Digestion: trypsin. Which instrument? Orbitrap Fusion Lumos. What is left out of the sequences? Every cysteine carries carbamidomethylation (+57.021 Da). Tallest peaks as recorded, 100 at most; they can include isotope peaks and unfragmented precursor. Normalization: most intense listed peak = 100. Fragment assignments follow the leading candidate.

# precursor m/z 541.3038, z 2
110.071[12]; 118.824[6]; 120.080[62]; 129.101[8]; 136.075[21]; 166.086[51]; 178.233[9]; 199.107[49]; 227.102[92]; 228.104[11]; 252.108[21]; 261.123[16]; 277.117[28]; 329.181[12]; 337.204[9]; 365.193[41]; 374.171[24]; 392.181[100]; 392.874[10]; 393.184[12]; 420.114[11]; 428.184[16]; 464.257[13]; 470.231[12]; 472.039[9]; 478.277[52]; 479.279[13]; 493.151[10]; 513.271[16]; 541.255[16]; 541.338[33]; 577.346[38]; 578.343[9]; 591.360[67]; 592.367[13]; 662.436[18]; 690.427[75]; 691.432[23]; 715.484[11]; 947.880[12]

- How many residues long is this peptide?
  10 residues long.

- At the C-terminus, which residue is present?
  It is phenylalanine (F).

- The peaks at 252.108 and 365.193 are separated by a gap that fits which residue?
  A difference of 113.085 is observed; it matches leucine or isoleucine (L/I), residue mass 113.084.

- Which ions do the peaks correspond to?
  110.071,imm H
120.080,imm F
166.086,y1
199.107,internal-PE-CO
227.102,internal-PE
228.104,internal-PE M+1
252.108,b3
277.117,y2-H2O
365.193,b4
374.171,y3-H2O
392.181,y3
393.184,y3 M+1
478.277,b5
479.279,b5 M+1
591.360,b6
592.367,b6 M+1
662.436,a7
690.427,b7
691.432,b7 M+1

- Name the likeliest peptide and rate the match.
  GGHLILVPEF
Est. probability: 0.99

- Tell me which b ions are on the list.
  b3, b4, b5, b6 and b7.